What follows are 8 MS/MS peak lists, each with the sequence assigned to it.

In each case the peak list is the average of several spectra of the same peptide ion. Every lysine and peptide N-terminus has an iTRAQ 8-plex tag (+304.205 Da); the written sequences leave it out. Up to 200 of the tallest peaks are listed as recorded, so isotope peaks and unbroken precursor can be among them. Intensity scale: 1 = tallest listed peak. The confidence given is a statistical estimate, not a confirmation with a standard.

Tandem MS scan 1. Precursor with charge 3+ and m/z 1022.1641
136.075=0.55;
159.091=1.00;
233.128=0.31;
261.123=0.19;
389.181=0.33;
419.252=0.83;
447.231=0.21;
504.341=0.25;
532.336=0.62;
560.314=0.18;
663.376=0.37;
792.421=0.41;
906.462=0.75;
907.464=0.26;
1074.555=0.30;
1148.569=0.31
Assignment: NIMENPAWYTQYTPYQAEISQGR
Confidence: 90%
Fragment assignments: 136.075 immonium Y; 159.091 immonium W; 233.128 int(PY-CO); 261.123 int(PY); 389.181 int(PYQ); 419.252 b1; 447.231 y4; 504.341 a2; 532.336 b2; 560.314 y5; 663.376 b3; 792.421 b4; 906.462 b5; 907.464 b5 isotope; 1074.555 b7; 1148.569 y10

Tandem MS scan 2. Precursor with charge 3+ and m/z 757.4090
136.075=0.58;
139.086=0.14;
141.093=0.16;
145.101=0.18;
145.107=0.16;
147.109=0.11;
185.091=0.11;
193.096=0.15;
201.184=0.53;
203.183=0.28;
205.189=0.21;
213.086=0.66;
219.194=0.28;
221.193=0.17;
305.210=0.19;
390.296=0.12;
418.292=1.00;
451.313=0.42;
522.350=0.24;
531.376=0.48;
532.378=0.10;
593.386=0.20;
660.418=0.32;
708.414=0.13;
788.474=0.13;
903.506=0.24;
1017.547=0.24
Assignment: LLEQDNPDLGYDAAK
Confidence: 99%
Fragment assignments: 136.075 immonium Y; 185.091 int(PD-CO); 213.086 int(PD); 305.210 whole tag; 390.296 a1; 418.292 b1; 451.313 y1; 522.350 y2; 531.376 b2; 532.378 b2 isotope; 593.386 y3; 660.418 b3; 708.414 y4; 788.474 b4; 903.506 b5; 1017.547 b6

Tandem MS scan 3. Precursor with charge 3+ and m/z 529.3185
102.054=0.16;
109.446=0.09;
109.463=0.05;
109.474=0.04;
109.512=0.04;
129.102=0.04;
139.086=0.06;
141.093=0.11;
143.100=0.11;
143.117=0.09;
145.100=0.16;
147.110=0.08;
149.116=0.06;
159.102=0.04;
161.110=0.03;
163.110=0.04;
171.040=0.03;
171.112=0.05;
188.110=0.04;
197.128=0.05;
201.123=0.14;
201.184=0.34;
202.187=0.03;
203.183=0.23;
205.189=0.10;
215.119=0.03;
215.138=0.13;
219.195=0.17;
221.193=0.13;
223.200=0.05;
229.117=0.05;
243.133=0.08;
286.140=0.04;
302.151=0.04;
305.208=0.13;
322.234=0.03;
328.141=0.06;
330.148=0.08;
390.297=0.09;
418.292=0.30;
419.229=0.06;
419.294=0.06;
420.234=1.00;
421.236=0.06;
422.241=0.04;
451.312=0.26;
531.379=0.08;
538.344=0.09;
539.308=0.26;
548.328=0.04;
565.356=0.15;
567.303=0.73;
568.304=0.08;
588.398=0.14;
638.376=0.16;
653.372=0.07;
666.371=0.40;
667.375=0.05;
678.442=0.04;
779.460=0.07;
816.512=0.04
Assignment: DFVLELNK
Confidence: 99%
Fragment assignments: 102.054 immonium E; 215.138 int(LE-CO); 243.133 int(LE); 305.208 whole tag; 420.234 b1; 421.236 b1 isotope; 451.312 y1; 539.308 a2; 548.328 y2-NH3; 565.356 y2; 567.303 b2; 568.304 b2 isotope; 638.376 a3; 666.371 b3; 667.375 b3 isotope; 678.442 y3; 779.460 b4

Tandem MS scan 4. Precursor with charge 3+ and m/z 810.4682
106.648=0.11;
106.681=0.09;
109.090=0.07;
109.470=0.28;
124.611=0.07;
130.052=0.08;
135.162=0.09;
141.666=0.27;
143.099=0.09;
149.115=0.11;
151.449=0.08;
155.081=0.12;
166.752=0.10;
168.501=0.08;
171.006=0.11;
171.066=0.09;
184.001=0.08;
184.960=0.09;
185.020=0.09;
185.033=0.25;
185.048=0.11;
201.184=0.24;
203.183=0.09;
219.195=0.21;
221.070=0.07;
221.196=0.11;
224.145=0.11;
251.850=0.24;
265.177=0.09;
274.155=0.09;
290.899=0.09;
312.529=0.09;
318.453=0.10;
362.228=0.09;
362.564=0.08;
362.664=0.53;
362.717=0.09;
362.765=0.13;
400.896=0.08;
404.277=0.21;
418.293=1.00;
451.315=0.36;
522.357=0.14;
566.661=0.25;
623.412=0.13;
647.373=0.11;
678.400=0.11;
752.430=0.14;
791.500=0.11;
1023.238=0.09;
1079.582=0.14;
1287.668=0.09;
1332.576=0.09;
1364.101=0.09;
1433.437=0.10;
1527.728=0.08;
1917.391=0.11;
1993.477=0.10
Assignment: LPYLSSGGPGFALLETAK
Confidence: 90%
Fragment assignments: 418.293 b1; 451.315 y1; 522.357 y2; 623.412 y3; 678.400 b3; 752.430 y4; 791.500 b4; 1079.582 b8

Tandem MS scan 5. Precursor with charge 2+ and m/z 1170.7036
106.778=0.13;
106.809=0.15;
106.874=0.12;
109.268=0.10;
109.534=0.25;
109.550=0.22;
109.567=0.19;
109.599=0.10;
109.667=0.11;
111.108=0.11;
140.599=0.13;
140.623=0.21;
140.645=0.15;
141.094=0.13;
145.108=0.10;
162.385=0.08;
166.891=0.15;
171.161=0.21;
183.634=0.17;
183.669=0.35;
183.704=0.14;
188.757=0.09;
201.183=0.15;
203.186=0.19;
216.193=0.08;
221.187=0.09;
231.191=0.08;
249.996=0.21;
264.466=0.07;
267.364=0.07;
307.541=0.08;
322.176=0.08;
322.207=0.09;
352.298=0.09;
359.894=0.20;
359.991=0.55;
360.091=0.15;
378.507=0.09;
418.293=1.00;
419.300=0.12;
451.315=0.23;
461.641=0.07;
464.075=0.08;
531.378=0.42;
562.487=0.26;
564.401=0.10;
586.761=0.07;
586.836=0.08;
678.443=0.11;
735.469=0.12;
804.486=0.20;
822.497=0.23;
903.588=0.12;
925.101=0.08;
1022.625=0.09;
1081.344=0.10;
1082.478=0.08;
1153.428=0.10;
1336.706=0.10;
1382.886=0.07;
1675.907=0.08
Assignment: LIFGSVTAQDLVDIIK
Confidence: 99%
Fragment assignments: 418.293 b1; 419.300 b1 isotope; 451.315 y1; 531.378 b2; 564.401 y2; 678.443 b3; 735.469 b4; 804.486 b5-H2O; 822.497 b5; 1022.625 b7

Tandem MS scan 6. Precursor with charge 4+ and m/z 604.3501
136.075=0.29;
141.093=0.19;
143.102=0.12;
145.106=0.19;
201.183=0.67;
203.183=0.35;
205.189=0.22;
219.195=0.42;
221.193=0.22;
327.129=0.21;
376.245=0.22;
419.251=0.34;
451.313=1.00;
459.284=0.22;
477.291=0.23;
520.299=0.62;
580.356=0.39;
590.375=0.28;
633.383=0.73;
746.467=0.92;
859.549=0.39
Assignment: NTLLIMTSNVGSSVIEK
Confidence: 90%
Fragment assignments: 419.251 b1; 451.313 y1; 520.299 b2; 580.356 y2; 633.383 b3; 746.467 b4; 859.549 b5

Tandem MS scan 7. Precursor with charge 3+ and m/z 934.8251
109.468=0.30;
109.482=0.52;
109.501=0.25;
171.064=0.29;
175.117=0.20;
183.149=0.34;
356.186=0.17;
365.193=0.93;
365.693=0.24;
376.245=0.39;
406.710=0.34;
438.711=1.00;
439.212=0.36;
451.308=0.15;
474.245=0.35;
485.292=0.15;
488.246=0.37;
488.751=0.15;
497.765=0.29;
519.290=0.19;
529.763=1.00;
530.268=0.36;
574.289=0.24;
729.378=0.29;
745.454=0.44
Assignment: AHTDM[Oxidation]VTAIATPIDNADIIVSASR
Confidence: 90%
Fragment assignments: 175.117 y1; 356.186 b4-H2O++; 365.193 b4++; 365.693 b4++ isotope; 376.245 b1; 438.711 b5++; 439.212 b5++ isotope; 488.246 b6++; 488.751 b6++ isotope; 519.290 y5; 529.763 b7-H2O++; 530.268 b7-H2O++ isotope; 574.289 b8++; 729.378 b4; 745.454 y7

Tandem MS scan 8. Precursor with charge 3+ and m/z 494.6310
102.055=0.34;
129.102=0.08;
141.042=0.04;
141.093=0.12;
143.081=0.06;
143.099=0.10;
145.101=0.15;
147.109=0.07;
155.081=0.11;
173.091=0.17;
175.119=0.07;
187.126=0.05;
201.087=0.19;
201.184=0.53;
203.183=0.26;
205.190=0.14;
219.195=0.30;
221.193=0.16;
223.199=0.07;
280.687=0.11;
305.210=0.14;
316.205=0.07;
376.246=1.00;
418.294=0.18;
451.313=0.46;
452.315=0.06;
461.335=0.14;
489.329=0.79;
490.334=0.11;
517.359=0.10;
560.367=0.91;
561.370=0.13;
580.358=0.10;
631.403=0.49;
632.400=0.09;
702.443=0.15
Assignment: AIAAAEAEK
Confidence: 99%
Fragment assignments: 102.055 immonium E; 143.081 int(AA); 173.091 int(AE-CO); 201.087 int(AE); 305.210 whole tag; 376.246 b1; 451.313 y1; 452.315 y1 isotope; 461.335 a2; 489.329 b2; 490.334 b2 isotope; 560.367 b3; 561.370 b3 isotope; 580.358 y2; 631.403 b4; 632.400 b4 isotope; 702.443 b5

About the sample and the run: The material is from Arabidopsis thaliana. Ions fragmented via HCD.